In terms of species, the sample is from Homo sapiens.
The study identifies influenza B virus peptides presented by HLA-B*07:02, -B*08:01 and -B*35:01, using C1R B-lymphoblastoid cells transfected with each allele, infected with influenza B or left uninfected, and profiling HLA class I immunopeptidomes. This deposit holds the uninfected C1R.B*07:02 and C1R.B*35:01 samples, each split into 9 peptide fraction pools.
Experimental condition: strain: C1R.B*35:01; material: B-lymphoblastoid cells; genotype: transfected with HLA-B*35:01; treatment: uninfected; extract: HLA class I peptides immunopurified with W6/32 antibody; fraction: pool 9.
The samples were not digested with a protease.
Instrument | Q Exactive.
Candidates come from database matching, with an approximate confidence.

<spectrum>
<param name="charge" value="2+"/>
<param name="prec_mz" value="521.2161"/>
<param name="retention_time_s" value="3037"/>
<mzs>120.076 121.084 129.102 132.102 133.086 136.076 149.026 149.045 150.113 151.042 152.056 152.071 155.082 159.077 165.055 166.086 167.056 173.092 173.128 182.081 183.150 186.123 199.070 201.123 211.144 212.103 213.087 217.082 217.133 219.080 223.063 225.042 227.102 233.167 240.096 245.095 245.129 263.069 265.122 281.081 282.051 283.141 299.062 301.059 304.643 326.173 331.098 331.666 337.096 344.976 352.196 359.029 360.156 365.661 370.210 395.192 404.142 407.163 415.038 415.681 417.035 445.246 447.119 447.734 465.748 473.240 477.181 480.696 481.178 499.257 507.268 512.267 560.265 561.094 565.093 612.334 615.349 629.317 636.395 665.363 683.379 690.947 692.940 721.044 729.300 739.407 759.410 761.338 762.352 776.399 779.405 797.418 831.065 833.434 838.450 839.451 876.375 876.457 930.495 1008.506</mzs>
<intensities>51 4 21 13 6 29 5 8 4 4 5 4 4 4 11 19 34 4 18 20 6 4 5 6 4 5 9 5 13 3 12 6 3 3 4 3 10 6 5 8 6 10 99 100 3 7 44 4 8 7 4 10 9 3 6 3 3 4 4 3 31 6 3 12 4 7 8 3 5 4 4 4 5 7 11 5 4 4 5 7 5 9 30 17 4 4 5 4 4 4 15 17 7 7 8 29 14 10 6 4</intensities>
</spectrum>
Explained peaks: 281.081 [y_2 +DM(ox)]; 245.129 [b_2 +FP]; 360.156 [b_3 +D]; 473.240 [b_4 +L]; 876.375 [b_8]; 217.082 [y_2-64]; 263.069 [y_2-18]; 217.133 [a_2]; 445.246 [a_4]
ID: FPDLSSNDM(ox)
Confidence: very likely
Chemical formula: C43H64N10O18S
Calculated monoisotopic mass: 1040.4121 Da
Error: +5.3 ppm
Share of listed intensity explained: 7%
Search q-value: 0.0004
Protein match: Coiled-coil and C2 domain-containing protein 1A (CC2D1A, Q6P1N0)
Location: 649-657
Measured neutral mass: 1040.418 Da
Residues the ladder does not order: F1-P2, S5-N7